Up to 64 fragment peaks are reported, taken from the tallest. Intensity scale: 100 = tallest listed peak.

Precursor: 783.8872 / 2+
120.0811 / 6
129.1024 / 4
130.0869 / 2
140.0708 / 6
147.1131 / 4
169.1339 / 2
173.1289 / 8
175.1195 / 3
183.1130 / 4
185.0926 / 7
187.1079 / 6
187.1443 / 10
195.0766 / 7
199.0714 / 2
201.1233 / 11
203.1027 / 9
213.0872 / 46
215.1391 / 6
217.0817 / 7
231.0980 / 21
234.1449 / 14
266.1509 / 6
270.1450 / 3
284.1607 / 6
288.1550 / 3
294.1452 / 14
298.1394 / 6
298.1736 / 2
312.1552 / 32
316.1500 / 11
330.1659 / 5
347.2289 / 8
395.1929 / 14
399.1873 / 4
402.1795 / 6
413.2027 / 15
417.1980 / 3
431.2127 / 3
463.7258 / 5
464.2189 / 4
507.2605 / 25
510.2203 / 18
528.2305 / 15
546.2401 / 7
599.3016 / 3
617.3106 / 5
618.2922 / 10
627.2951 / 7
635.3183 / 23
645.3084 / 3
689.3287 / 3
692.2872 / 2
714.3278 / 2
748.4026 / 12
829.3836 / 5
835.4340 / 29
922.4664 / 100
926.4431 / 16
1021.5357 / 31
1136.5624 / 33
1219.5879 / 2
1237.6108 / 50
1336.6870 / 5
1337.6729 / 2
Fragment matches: 147.1131 y1 | 234.1449 y2 | 347.2289 y3 | 507.2605 y4 | 635.3183 y5 | 748.4026 y6 | 835.4340 y7 | 922.4664 y8 | 1021.5357 y9 | 1136.5624 y10 | 1237.6108 y11 | 1336.6870 y12 | 231.0980 b2 | 330.1659 b3 | 431.2127 b4 | 546.2401 b5 | 645.3084 b6 | 129.1024 y1-18 | 130.0869 y1-17 | 617.3106 y5-18 | 618.2922 y5-17 | 1219.5879 y11-18 | 213.0872 b2-18 | 312.1552 b3-18 | 413.2027 b4-18 | 528.2305 b5-18 | 627.2951 b6-18 | 714.3278 b7-18 | 203.1027 a2 | 173.1289 internal TV-28 | 183.1130 internal TV-18 | 187.1079 internal VS | 199.0714 internal TD-18 | 201.1233 internal TV | 217.0817 internal TD | 270.1450 internal SSI-18 | 288.1550 internal SSI | 298.1394 internal VTD-18 | 316.1500 internal VTD | 402.1795 internal IQC(+57.02) | 417.1980 internal TVTD
Likeliest peptide: ETVTDVSSIQC(+57.02)LSK [confident, 99%]
Elemental formula: C64H111N17O26S; Calculated mass: 1565.7607 Da; Precursor error: -0.5 ppm; Matched intensity: 80%; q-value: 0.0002; Protein: Elongation factor 2 (Tb10.70.2650, Q38BE4); Organism: Trypanosoma brucei; Order not fixed by the main ion series: E1-T2

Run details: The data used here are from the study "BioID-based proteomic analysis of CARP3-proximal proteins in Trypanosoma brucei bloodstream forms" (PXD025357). The specimen is from Trypanosoma brucei. Sample conditions: material: cells; time: bloodstream form. Proteolytic enzyme: trypsin. Which instrument? Q Exactive. The software merged each recognised isotope cluster into one peak at charge 1.